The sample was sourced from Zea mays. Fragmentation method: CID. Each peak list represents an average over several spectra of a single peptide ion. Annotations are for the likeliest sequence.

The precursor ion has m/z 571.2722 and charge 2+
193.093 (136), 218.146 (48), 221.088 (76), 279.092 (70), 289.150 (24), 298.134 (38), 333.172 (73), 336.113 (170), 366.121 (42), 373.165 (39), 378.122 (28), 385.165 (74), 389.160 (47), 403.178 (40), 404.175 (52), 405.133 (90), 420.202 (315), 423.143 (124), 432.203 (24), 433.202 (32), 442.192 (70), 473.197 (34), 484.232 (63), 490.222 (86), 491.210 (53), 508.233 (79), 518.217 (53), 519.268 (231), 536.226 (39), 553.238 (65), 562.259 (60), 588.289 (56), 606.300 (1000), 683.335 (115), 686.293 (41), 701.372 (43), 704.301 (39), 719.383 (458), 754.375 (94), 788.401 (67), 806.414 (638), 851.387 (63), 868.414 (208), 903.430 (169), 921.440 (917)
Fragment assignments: 218.146 y2 +AK; 333.172 y3 +D; 420.202 y4 +S; 519.268 y5 +V; 606.300 y6 +S; 719.383 y7 +L; 806.414 y8 +S; 921.440 y9 +D; 221.088 b2 +GY; 336.113 b3 +D; 423.143 b4 +S; 536.226 b5 +L; 403.178 y4-NH3; 588.289 y6-H2O; 701.372 y7-H2O; 788.401 y8-H2O; 903.430 y9-H2O; 405.133 b4-H2O; 518.217 b5-H2O; 193.093 a2; 508.233 a5; 562.259 precursor-H2O^2; 279.092 YD internal; 366.121 YDS internal; 373.165 VSDA internal; 389.160 SVSD internal
Proposed sequence: GYDSLSVSDAK
Estimated probability: 0.99
PTMs: none; Theoretical neutral mass: 1140.5299 Da; Intensity explained: 81%; Cleavages seen: 8 of 10; Order not fixed by the main ion series: G1-Y2, A10-K11